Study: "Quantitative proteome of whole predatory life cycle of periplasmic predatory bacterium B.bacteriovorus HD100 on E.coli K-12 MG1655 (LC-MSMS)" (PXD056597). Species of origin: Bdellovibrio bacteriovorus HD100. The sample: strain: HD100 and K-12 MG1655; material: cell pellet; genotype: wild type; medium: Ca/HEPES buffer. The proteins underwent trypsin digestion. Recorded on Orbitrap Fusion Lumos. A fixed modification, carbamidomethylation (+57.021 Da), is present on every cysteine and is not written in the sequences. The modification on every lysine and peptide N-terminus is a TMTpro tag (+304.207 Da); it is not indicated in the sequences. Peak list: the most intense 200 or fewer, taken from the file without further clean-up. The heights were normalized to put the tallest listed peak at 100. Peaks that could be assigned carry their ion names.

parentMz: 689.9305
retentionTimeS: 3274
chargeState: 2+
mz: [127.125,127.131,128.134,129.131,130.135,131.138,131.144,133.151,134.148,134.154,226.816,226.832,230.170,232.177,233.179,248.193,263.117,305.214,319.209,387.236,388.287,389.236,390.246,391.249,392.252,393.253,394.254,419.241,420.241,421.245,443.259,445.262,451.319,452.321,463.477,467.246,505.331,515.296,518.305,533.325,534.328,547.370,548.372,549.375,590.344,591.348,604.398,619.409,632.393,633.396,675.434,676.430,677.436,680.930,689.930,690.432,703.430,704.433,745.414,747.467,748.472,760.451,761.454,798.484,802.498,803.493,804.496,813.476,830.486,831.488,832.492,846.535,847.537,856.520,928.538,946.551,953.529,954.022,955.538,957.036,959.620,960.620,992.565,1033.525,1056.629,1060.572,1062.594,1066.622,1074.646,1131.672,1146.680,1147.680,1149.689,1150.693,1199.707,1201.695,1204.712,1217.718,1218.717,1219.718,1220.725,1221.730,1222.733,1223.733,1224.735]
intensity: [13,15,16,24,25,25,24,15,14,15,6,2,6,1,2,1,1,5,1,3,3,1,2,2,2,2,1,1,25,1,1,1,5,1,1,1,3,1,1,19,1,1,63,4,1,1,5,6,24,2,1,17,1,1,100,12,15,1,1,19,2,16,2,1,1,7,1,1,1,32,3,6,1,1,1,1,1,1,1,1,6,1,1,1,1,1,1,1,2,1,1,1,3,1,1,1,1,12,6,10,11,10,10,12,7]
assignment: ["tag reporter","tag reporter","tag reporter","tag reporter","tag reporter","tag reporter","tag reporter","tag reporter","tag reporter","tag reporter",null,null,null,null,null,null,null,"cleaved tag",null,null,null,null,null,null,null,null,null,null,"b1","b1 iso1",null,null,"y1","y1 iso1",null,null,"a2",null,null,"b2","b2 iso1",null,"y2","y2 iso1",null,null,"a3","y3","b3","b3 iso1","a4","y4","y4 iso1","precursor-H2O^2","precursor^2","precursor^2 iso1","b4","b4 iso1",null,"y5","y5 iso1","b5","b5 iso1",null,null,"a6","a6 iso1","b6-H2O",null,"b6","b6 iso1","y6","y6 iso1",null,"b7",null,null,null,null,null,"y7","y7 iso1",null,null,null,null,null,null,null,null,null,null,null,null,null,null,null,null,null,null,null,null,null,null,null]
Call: DLVAGAPK, 0.99
Modified residues: only the fixed ones
Calculated monoisotopic mass: 1377.8477 Da
Precursor mass error: -0.9 ppm
Share of listed intensity explained: 81%
Bond coverage: 7 of 7
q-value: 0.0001
Order not fixed by the main ion series: none